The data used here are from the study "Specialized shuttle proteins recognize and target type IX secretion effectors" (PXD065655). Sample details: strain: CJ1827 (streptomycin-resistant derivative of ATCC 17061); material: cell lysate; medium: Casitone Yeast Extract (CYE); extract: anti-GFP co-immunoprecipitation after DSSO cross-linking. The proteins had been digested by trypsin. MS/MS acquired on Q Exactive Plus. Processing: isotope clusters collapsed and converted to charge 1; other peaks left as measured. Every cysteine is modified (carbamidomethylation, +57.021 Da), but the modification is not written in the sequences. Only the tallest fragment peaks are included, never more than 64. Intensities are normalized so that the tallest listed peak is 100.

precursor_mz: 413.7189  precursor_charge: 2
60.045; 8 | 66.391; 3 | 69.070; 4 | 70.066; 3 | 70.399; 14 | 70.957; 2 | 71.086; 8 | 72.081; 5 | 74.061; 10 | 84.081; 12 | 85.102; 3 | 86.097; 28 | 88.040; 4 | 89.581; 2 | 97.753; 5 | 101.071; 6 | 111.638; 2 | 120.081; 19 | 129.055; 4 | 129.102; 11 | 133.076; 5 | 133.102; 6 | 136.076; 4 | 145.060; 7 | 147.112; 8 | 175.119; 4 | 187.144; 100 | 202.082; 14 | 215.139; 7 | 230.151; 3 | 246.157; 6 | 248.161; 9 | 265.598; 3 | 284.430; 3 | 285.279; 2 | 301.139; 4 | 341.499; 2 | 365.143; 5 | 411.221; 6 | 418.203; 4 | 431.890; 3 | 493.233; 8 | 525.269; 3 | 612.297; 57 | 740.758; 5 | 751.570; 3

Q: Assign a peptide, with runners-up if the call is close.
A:
* TISNYTK, 0.98

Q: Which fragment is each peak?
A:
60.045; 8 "immonium S" | 66.391; 3 "none" | 69.070; 4 "none" | 70.066; 3 "none" | 70.399; 14 "none" | 70.957; 2 "none" | 71.086; 8 "none" | 72.081; 5 "none" | 74.061; 10 "a1" | 84.081; 12 "immonium K-NH3" | 85.102; 3 "none" | 86.097; 28 "immonium L/I" | 88.040; 4 "none" | 89.581; 2 "none" | 97.753; 5 "none" | 101.071; 6 "none" | 111.638; 2 "none" | 120.081; 19 "none" | 129.055; 4 "none" | 129.102; 11 "y1-H2O" | 133.076; 5 "none" | 133.102; 6 "none" | 136.076; 4 "immonium Y" | 145.060; 7 "none" | 147.112; 8 "y1" | 175.119; 4 "none" | 187.144; 100 "a2" | 202.082; 14 "internal SN" | 215.139; 7 "b2" | 230.151; 3 "y2-H2O" | 246.157; 6 "none" | 248.161; 9 "y2" | 265.598; 3 "none" | 284.430; 3 "none" | 285.279; 2 "none" | 301.139; 4 "none" | 341.499; 2 "none" | 365.143; 5 "internal SNY" | 411.221; 6 "y3" | 418.203; 4 "none" | 431.890; 3 "none" | 493.233; 8 "none" | 525.269; 3 "y4" | 612.297; 57 "y5" | 740.758; 5 "none" | 751.570; 3 "none"

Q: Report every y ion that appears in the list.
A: y1, y2, y3, y4 and y5.